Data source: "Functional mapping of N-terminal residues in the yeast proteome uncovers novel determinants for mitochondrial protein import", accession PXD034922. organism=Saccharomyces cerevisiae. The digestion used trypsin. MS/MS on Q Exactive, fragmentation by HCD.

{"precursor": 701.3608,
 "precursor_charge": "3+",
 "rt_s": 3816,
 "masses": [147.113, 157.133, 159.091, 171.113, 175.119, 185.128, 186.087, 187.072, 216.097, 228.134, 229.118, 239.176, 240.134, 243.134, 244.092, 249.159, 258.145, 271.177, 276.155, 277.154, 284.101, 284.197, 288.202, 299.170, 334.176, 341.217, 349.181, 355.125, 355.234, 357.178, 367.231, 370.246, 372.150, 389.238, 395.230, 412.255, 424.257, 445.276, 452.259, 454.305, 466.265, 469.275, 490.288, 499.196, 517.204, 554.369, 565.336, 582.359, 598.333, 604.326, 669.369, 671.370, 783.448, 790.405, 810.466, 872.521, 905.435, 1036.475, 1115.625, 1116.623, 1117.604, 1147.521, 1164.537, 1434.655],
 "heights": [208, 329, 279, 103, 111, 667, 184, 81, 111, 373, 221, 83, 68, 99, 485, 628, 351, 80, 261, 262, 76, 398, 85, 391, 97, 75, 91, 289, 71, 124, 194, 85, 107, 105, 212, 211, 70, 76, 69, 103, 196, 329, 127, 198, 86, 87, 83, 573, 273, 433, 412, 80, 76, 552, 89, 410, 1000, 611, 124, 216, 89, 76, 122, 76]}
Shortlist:
  LAVQGLIDQQMDWNTIEK (confidence 0.99)
Precursor error: +4.4 ppm
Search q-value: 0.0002
Source protein: Ribosome quality control complex subunit 2 (RQC2, Q12532)
Location: 404-421
Neutral mass: 2101.061 Da
Explained peaks:
147.113	y1+
276.155	y2+
389.238	y3+
490.288	y4+
604.326	y5+
790.405	y6+
905.435	y7+
1036.475	y8+
1164.537	y9+
185.128	b2+
284.197	b3+
412.255	b4+
469.275	b5+
582.359	b6+
810.466	b8+
258.145	y2-H2O+
1147.521	y9-NH3+
395.230	b4-NH3+
565.336	b6-NH3+
157.133	a2+
554.369	a6+
171.113	internal AV
186.087	internal QG
216.097	internal NT
228.134	internal VQ
229.118	internal ID
243.134	internal IE
244.092	internal DQ
299.170	internal AVQ
357.178	internal IDQ
372.150	internal DQQ
517.204	internal DWNT
159.091	immonium W